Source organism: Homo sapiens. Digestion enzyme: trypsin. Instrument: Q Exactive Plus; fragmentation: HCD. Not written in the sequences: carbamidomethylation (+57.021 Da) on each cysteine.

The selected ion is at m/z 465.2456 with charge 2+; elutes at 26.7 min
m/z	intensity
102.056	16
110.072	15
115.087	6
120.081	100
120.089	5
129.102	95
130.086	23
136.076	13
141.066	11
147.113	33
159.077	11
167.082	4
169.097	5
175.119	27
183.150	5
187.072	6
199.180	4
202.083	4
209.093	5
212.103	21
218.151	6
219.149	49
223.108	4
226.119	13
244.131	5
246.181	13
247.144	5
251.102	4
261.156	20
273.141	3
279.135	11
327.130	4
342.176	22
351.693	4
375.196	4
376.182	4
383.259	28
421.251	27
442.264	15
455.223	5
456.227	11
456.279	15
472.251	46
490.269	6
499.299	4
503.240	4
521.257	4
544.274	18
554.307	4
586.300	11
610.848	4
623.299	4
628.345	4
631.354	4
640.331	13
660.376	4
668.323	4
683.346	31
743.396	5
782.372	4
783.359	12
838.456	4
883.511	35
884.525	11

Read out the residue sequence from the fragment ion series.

For the precursor at m/z 465.2456 in charge state 2+, the neutral mass is 928.477 Da.

Reading the y ions from the C-terminus, with water plus a proton (19.018) as the start:
y1 147.113: +128.095 = K
y2 261.156: +114.043 = N
y3 375.196: +114.040 = N
y4 472.251: +97.055 = P
y5 586.300: +114.049 = N
y6 683.346: +97.046 = P
From: last y ion; to: whole peptide (MH+); difference: 246.14 = tentatively F + V, order unknown

Sequence with mass gaps: (246.14 Da)PNPNNK.

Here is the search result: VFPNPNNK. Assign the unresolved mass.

Gap 246.14 -> VF (246.137)
Whole peptide: calculated 928.477 Da, measured 928.477.

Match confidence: 99%
Ion assignments: F immonium = 120.08, y1-H2O = 129.10, y1-NH3 = 130.09, y1 = 147.11, a2 = 219.15, y2-NH3 = 244.13, b2 = 247.14, y2 = 261.16, y6 2+ = 342.18, y3 = 375.20, y4-NH3 = 455.22, FPNP internal = 456.23, y4 = 472.25, y5 = 586.30, y6 = 683.35